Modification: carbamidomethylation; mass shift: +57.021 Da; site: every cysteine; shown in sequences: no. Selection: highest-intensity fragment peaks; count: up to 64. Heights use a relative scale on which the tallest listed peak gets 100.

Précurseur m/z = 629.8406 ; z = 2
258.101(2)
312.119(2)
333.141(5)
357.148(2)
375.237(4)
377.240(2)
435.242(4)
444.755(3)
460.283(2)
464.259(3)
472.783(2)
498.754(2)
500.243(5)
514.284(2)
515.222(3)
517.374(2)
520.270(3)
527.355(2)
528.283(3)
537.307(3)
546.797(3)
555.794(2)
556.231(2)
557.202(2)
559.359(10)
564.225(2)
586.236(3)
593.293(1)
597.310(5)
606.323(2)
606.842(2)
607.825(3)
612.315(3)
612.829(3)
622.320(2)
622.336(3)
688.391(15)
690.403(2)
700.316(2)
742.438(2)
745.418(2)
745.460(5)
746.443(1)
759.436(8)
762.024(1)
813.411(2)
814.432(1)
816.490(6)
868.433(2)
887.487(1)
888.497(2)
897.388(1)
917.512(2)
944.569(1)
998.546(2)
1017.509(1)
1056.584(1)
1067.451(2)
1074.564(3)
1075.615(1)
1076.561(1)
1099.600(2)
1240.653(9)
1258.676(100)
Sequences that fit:
- GKDAQAEAILSR, 90%
Modifications: none
Chemical formula: C52H91N17O19
Precursor mass error: -0.8 ppm
Intensity explained: 19%
Cleavages seen: 5 of 11
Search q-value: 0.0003
Taxon: Caulobacter vibrioides
Order taken from the database: G1-A4, A8-I9, L10-R12
Identified fragments: {"y6": 688.391, "y5": 559.359, "y7": 759.436, "b5": 500.243, "y3": 375.237, "y8-H2O^2": 435.242, "y10-H2O^2": 528.283, "b7": 700.316, "y8": 887.487}

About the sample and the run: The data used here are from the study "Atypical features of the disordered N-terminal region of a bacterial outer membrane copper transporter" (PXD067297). The sample was taken from Caulobacter vibrioides NA1000. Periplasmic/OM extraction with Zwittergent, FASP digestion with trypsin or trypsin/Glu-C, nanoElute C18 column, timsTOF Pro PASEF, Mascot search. Sample conditions: strain: NA1000; medium: PYE. Peptides were generated by digestion with trypsin. These spectra were measured on timsTOF Pro.